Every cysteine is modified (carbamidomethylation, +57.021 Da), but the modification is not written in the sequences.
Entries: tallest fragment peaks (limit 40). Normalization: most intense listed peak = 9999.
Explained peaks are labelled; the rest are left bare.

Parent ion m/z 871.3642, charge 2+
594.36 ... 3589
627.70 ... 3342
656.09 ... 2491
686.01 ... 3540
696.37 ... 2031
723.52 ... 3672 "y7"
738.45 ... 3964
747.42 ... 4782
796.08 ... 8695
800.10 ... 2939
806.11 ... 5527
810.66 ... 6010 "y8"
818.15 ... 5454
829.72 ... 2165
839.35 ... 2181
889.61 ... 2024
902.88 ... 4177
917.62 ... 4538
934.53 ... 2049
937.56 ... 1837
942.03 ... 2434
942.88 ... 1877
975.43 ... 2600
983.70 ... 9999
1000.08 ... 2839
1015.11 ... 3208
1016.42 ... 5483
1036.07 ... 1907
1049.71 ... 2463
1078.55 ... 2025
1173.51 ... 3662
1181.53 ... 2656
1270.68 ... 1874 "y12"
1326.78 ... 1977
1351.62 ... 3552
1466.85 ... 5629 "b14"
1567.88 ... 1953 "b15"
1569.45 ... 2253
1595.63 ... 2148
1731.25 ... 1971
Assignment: [Formyl]-QEDACQGDSGGPHVTR (prob. 0.35)

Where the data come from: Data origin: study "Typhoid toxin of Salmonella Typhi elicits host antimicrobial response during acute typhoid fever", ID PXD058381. The sample is from Homo sapiens. Plasma proteomics of human participants challenged with wild-type toxigenic or toxin-negative Salmonella Typhi, compared with uninfected baseline samples. The study asks which host proteins are released in response to typhoid toxin during bacteraemia. Sample details: material: blood plasma, immunodepleted of 14 abundant proteins. Peptides were produced with trypsin as the protease. Instrument: LTQ Orbitrap Elite; fragmentation: CID. Fragment m/z values are accurate only to about 0.5.